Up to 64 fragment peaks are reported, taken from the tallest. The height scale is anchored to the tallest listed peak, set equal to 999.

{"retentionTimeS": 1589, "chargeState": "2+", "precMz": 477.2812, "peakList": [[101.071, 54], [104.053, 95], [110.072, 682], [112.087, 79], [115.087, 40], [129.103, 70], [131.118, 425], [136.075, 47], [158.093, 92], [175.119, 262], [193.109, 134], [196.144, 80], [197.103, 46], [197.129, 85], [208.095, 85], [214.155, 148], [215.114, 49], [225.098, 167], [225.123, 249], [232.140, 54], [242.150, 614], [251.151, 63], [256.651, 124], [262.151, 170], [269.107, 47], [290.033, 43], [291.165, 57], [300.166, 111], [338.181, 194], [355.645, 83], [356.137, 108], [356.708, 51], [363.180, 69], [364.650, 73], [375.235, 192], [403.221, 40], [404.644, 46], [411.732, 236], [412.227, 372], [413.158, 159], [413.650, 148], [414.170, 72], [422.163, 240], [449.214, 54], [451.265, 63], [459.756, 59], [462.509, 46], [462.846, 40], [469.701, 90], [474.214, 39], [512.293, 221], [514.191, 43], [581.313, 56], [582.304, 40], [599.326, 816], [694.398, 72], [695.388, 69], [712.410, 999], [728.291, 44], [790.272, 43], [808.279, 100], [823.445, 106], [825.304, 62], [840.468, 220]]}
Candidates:
1. IQISHISR, probability 0.99
Mods: none; Theoretical neutral mass: 952.5454 Da; Explained intensity: 69%; Cleavages seen: 7 of 7; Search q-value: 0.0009; Measured neutral mass: 952.548 Da; Residues the ladder does not order: none
Ion assignments:
175.119 → y1
262.151 → y2
375.235 → y3
512.293 → y4
256.651 → y4^2
599.326 → y5
300.166 → y5^2
712.410 → y6
356.708 → y6^2
840.468 → y7
242.150 → b2
158.093 → y1-17
581.313 → y5-18
582.304 → y5-17
694.398 → y6-18
695.388 → y6-17
823.445 → y7-17
411.732 → y7-18^2
412.227 → y7-17^2
225.123 → b2-17
214.155 → a2
197.103 → int(SH-28)
225.098 → int(SH)
251.151 → int(HI)
338.181 → int(ISH)
451.265 → int(ISHI)
101.071 → imm. Q
110.072 → imm. H
112.087 → imm. R-17

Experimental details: The digest was prepared with trypsin. Instrument and fragmentation method: Q Exactive HF, HCD.